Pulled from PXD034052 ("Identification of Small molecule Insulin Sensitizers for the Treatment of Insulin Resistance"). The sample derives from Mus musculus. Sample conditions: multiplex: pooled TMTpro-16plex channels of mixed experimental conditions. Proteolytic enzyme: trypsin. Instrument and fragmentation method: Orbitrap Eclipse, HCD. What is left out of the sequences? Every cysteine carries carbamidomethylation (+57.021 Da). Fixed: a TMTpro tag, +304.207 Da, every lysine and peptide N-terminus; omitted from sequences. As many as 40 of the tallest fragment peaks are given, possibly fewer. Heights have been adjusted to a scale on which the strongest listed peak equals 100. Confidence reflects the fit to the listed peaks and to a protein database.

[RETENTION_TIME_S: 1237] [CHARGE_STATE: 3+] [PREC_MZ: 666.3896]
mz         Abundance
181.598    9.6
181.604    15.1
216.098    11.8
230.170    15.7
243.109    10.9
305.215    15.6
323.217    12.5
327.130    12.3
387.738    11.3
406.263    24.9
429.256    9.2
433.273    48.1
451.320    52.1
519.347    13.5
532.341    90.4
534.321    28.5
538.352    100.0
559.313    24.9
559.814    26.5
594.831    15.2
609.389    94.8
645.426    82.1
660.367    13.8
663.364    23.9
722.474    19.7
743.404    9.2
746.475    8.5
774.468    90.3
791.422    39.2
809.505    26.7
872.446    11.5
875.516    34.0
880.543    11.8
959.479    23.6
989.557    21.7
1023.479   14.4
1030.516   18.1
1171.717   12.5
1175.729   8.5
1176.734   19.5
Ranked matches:
* QVLETNQASLASK - secure
Mods: only the fixed ones
Formula: C74[13C]14H151N19[15N]4O28
Monoisotopic mass: 1996.1450 Da
Bonds covered: 12 of 12
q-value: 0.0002
From protein: Zinc finger E-box-binding homeobox 1 (Zeb1, Q64318)
Residues whose order the peaks leave open: none
Fragment assignments:
216.098,internal TN
243.109,internal NQ
305.215,whole tag
433.273,b1+
451.320,y1+
532.341,b2+
538.352,y2+
609.389,y3+
645.426,b3+
722.474,y4+
746.475,a4+
774.468,b4+
809.505,y5+
875.516,b5+
880.543,y6+
989.557,b6+